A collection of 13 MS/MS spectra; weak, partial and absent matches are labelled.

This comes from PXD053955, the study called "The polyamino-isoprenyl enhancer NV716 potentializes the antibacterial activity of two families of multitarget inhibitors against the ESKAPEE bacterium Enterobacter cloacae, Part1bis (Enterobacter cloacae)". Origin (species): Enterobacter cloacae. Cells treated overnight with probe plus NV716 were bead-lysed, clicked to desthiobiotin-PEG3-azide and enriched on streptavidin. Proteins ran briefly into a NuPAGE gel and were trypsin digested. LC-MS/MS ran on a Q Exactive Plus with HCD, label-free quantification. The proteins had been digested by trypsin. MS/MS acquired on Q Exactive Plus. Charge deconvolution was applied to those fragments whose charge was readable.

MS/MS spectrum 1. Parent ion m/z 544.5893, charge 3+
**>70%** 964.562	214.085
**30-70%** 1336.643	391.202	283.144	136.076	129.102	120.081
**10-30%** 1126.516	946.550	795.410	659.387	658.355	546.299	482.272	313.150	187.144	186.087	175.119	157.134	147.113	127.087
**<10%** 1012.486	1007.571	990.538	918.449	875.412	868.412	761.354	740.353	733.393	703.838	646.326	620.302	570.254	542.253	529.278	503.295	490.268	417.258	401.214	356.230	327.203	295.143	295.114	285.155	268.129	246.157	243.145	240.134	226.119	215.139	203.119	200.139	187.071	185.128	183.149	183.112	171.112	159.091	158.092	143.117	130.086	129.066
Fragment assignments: immonium F (120.08), y1-NH3 (158.09), y1 (175.12), b2 (295.11), y3 (401.21), y4-H2O (482.27), y11(2+) (620.30), y6 (658.36), y7 (795.41), y10 (1126.52), y12 (1336.64)
Potential peptides:
* FM(+15.99)PLDSEHGTVPER at M+1 | secure, 99%
Molecular formula: C70H107N19O24S
Bond coverage: 7 of 13
Protein's organism: Enterobacter cloacae

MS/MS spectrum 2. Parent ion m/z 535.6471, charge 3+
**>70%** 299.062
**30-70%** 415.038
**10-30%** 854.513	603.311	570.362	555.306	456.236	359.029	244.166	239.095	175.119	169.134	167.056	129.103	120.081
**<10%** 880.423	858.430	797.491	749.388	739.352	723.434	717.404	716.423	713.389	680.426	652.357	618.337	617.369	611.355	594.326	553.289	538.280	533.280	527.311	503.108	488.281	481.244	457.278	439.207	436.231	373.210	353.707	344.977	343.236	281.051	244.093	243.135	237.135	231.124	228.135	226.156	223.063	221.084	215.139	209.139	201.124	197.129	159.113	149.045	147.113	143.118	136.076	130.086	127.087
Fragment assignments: immonium F (120.08), y1-H2O (129.10), y1-NH3 (130.09), y1 (147.11), y2-H2O (226.16), GGL internal (228.14), y2 (244.17), y3 (343.24), b3-NH3 (439.21), b3 (456.24), y4 (457.28), a4 (527.31), b4-NH3 (538.28), b4 (555.31), y5 (570.36), b5 (652.36), y8 (797.49), y9 (854.51)
Potential peptides:
* FK(+43.01)HVPVGGGLLNVPK | favoured, 70%
* (+43.01)-FKHVPVGGGLLNVPK | outside chance, 15%
The site of the modification is ambiguous.
Protein's organism: Enterobacter cloacae

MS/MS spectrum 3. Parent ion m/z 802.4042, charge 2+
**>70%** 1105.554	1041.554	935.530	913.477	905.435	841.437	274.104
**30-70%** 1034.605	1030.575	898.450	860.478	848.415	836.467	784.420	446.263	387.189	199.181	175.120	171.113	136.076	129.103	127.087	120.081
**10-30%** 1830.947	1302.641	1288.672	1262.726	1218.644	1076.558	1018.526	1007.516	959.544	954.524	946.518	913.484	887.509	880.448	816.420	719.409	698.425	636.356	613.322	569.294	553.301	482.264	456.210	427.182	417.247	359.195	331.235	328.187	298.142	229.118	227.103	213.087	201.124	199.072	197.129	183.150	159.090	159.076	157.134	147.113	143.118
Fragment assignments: y1-H2O (129.10), y1 (147.11), b2-H2O (199.07), b3-H2O (298.14), y3 (331.24), b4-H2O (427.18), y4 (446.26), y8 (860.48), y9 (959.54), y10 (1030.58), y12 (1288.67)
Potential peptides:
* ESVEEAVSEVVN(+0.98)ALK | probable, 90%
Molecular formula: C68H114N16O28
Precursor mass error: -3.1 ppm
Bond coverage: 7 of 14

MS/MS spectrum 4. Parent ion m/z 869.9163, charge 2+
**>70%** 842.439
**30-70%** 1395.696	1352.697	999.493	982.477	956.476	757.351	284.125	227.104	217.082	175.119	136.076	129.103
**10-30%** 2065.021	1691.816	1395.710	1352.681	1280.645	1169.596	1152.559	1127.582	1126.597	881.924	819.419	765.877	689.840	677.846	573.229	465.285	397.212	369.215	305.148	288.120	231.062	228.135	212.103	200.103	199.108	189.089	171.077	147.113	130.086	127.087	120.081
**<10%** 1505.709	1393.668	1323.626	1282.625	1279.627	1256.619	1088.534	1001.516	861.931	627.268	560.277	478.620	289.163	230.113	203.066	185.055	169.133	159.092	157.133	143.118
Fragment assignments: immonium F (120.08), y1-H2O (129.10), y1-NH3 (130.09), immonium Y (136.08), y1 (147.11), a2 (203.07), b2 (231.06), PEG internal (284.13), LPEG internal (397.21), y3 (465.29), PEGIY internal (560.28), b6 (627.27), y11-NH3(2+) (689.84), y7-NH3 (982.48), y7 (999.49), y9-NH3 (1152.56), y9 (1169.60), y10-H2O (1280.65), y11 (1395.70)
Potential peptides:
* DDLPEGIYNEQFK(+43.01)K | probable, 90%
Molecular formula: C77H115N19O27
Precursor mass error: -1.7 ppm
Bond coverage: 7 of 13

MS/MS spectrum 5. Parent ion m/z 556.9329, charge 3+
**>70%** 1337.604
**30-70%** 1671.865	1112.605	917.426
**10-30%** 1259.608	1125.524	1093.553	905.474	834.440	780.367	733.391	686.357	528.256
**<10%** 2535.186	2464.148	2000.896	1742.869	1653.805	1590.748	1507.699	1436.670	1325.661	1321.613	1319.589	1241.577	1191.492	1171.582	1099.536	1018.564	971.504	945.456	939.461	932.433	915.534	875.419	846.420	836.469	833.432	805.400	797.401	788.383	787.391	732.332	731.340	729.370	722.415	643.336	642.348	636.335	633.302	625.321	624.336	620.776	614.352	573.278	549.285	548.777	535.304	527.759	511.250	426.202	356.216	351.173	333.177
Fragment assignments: b8-H2O (917.43)
Potential peptides:
* (+57.02)-LQGGDPYFLEMWR | outside chance, 15%
* LQGGDPYFLEM(+57.02)WR | outside chance, 15%
The site of the modification is ambiguous.

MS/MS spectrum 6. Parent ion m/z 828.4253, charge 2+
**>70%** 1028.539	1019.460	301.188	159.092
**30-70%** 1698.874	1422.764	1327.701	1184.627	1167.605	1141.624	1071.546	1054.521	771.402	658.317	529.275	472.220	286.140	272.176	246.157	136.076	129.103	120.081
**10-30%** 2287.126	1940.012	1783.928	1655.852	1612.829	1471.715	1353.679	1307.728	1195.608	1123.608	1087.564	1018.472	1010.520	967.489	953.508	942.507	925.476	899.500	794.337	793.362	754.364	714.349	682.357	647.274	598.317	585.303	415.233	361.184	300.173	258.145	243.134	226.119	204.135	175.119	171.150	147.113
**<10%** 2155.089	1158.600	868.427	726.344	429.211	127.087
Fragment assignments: y1-H2O (129.10), y1 (147.11), immonium W (159.09), y2 (204.14), IE internal (243.13), a3 (258.15), IW-CO internal (272.18), b3 (286.14), IW internal (300.17), y3 (301.19), y4 (415.23), WIE internal (429.21), b4 (472.22), y5 (529.28), b5 (585.30), y6 (658.32), b6 (714.35), y7 (771.40), b7-NH3 (868.43), y8-NH3 (925.48), y8 (942.51), y9-NH3 (1054.52), y9 (1071.55), y10-NH3 (1167.61), y10 (1184.63), y11-NH3 (1353.68), prec (1655.85)
Potential peptides:
* DGIWIEK(+43.01)LENNPGK | probable, 90%
Molecular formula: C73H114N20O24
Precursor mass error: +2.8 ppm
Bond coverage: 11 of 13

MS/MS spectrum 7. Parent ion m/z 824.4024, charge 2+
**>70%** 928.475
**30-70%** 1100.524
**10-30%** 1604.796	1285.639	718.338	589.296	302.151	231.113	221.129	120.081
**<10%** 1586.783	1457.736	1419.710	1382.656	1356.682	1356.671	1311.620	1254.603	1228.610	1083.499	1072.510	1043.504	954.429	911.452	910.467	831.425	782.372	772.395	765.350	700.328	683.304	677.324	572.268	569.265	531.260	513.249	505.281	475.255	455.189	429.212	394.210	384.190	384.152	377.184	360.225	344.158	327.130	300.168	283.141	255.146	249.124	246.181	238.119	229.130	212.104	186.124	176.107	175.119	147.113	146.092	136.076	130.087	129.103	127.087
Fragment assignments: no assignments
Potential peptides: no peptide assigned

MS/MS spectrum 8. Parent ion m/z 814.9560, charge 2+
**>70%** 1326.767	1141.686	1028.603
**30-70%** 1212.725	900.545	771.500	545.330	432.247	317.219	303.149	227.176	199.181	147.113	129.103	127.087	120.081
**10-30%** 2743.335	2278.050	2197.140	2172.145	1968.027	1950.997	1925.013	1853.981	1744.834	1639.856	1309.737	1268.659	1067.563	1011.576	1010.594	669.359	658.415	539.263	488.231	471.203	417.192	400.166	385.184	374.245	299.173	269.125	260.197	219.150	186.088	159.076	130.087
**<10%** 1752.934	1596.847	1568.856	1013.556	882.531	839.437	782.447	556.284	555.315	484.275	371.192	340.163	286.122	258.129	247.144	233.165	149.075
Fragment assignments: y1-H2O (129.10), y1-NH3 (130.09), y1 (147.11), NA internal (186.09), LI-CO internal (199.18), LI internal (227.18), y2 (260.20), b2-NH3 (286.12), NAL internal (299.17), b2 (303.15), y3 (317.22), LQE internal (371.19), b3-NH3 (400.17), b3 (417.19), y4 (432.25), b4-NH3 (471.20), LQEL internal (484.28), b4 (488.23), y5 (545.33), y6 (658.42), y7 (771.50), y8-H2O (882.53), y8 (900.55), y9-H2O (1010.59), y9-NH3 (1011.58), y9 (1028.60), b9-NH3 (1067.56), y10 (1141.69), y11 (1212.73), y12-NH3 (1309.74), y12 (1326.77)
Potential peptides:
* MK(+43.01)NALQELIIDGIK | probable, 90%
Molecular formula: C71H125N19O22S
Precursor mass error: +0.4 ppm
Bond coverage: 12 of 13

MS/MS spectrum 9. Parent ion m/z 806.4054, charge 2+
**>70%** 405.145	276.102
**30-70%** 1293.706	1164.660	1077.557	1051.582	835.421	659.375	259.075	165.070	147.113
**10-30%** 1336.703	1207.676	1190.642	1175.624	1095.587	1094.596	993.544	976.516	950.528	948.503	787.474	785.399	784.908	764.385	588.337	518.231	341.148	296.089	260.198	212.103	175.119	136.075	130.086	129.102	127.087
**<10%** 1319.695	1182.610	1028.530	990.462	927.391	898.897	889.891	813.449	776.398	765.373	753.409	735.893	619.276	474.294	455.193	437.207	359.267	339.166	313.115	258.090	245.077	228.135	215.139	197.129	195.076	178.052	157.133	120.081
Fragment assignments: y1-H2O (129.10), y1-NH3 (130.09), immonium Y (136.08), y1 (147.11), LT-H2O internal (197.13), b2-CH4SO (212.10), LT internal (215.14), b2-H2O (258.09), b2-NH3 (259.08), y2 (260.20), b2 (276.10), b3-CH4SO (341.15), y3 (359.27), b3 (405.15), y4 (474.29), b4 (518.23), y5 (588.34), b5 (619.28), y6 (659.38), y7-NH3 (813.45), y8-NH3 (976.52), y8 (993.54), y9-NH3 (1077.56), y9 (1094.60), y10-NH3 (1190.64), y10 (1207.68), y11-NH3 (1319.70), y11 (1336.70)
Potential peptides:
* M(+15.99)QELTYK(+43.01)ANDVLK | probable, 90%
Molecular formula: C69H114N18O24S
Precursor mass error: -0.7 ppm
Bond coverage: 10 of 12
Protein's organism: Enterobacter cloacae

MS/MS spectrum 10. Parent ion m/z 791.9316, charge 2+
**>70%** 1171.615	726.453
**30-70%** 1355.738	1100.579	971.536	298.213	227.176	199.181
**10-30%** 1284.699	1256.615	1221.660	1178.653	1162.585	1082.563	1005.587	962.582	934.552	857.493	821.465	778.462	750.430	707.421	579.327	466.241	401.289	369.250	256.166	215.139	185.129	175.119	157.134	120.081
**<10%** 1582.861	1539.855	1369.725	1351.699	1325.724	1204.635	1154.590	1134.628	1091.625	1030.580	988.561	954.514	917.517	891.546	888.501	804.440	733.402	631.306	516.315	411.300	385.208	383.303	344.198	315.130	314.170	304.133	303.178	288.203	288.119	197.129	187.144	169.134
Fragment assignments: immonium F (120.08), y1 (175.12), a2 (187.14), b2-H2O (197.13), b2 (215.14), ALA internal (256.17), SEA internal (288.12), y2 (303.18), EAL internal (314.17), b3-H2O (344.20), EALA internal (385.21), y3 (466.24), y4 (579.33), b6-H2O (631.31), y5-NH3 (733.40), y5 (750.43), y6-NH3 (804.44), y6 (821.47), y7-NH3 (917.52), y7 (934.55), y8-NH3 (988.56), y8 (1005.59), y9 (1134.63), y10-NH3 (1204.64), y10 (1221.66), y11-NH3 (1351.70), prec (1582.86)
Potential peptides:
* LTFSEALAK(+43.01)LYQR | probable, 90%
Molecular formula: C72H115N19O21
Precursor mass error: -1.8 ppm
Bond coverage: 11 of 12

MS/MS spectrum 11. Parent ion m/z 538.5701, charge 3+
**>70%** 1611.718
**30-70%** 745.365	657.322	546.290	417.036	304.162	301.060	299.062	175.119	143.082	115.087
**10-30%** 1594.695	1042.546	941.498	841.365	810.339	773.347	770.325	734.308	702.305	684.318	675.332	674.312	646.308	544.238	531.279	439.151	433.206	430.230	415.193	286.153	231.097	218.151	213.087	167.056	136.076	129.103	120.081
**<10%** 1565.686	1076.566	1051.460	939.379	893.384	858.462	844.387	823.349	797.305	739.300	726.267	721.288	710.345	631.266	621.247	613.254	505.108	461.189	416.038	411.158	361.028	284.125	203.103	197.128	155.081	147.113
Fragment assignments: no assignments
Potential peptides: no reliable match

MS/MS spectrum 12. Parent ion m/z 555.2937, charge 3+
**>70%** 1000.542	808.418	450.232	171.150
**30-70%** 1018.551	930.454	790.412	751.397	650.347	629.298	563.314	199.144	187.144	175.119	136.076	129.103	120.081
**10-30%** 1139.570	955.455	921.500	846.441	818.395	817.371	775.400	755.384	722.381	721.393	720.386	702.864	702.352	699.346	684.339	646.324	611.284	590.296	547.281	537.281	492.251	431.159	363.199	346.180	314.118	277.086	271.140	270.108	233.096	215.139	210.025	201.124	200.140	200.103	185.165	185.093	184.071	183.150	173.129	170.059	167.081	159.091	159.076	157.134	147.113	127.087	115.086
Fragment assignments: no assignments
Potential peptides: no reliable match

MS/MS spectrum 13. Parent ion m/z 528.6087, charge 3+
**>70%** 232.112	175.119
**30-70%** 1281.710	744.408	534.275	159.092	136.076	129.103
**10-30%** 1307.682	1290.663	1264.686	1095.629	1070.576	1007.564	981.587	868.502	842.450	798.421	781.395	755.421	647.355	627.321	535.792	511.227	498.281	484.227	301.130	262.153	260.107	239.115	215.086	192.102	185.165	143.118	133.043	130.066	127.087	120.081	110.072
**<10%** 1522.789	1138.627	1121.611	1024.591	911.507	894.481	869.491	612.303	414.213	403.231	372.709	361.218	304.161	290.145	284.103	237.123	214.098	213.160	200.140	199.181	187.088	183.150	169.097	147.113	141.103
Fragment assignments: immonium H (110.07), a1 (133.04), immonium W (159.09), y1 (175.12), a2 (232.11), b2 (260.11), y2 (262.15), WN internal (301.13), y3 (361.22), WNL internal (414.21), y4 (498.28), b9(2+) (612.30), y5 (627.32), y6-NH3 (781.40), y6 (798.42), y7-NH3 (894.48), y7 (911.51), y8-NH3 (1007.56), y8 (1024.59), y9-NH3 (1121.61), y9 (1138.63), y10-NH3 (1307.68)
Potential peptides:
* C(+57.02)VWNLLK(+43.01)EHVSR | probable, 90%
Molecular formula: C69H110N22O19S
Precursor mass error: +0.3 ppm
Bond coverage: 10 of 11